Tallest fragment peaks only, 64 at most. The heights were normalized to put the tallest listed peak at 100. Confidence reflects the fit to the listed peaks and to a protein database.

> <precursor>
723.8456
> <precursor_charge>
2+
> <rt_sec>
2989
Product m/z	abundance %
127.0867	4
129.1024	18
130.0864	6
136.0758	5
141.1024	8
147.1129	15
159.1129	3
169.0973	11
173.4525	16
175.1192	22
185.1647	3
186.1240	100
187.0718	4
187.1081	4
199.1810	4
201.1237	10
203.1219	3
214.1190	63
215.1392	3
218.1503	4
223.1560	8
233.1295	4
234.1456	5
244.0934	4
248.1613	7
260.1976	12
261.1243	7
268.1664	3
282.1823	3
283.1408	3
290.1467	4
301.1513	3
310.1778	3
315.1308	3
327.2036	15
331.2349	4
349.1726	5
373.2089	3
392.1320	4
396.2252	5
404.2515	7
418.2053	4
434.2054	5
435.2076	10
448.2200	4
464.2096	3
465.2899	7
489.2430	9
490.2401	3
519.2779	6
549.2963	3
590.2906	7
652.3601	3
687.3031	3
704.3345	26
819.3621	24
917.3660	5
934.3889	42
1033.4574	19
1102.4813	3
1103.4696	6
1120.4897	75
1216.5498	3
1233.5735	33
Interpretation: NVISVDDNTAQDR (0.99)
Mods: none; Matched intensity: 71%; Cleavages seen: 11 of 12; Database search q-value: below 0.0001; Measured neutral mass: 1445.677 Da; Order not shown by the fragments: N1-V2
Fragment annotation: 159.1129 internal SV-CO; 169.0973 internal SV-H2O; 175.1192 y1+; 186.1240 a2+; 187.1081 internal SV; 201.1237 internal IS; 214.1190 b2+; 244.0934 internal QD; 283.1408 internal TAQ-H2O; 290.1467 y2+; 301.1513 internal TAQ; 310.1778 b3-NH3+; 315.1308 internal AQD; 327.2036 b3+; 396.2252 b4-H2O+; 418.2053 y3+; 489.2430 y4+; 590.2906 y5+; 687.3031 y6-NH3+; 704.3345 y6+; 819.3621 y7+; 917.3660 y8-NH3+; 934.3889 y8+; 1033.4574 y9+; 1102.4813 y10-H2O+; 1103.4696 y10-NH3+; 1120.4897 y10+; 1216.5498 y11-NH3+; 1233.5735 y11+

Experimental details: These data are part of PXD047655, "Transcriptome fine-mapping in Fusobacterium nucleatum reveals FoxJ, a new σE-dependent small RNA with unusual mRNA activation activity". The sample comes from Fusobacterium nucleatum subsp. nucleatum ATCC 23726. Conditions of this sample: strain: ATCC 23726; material: cells; genome: NZ_CP028109.1. Proteins were cut into peptides with trypsin. For these measurements the instrument was Orbitrap Fusion and fragmentation was done by HCD.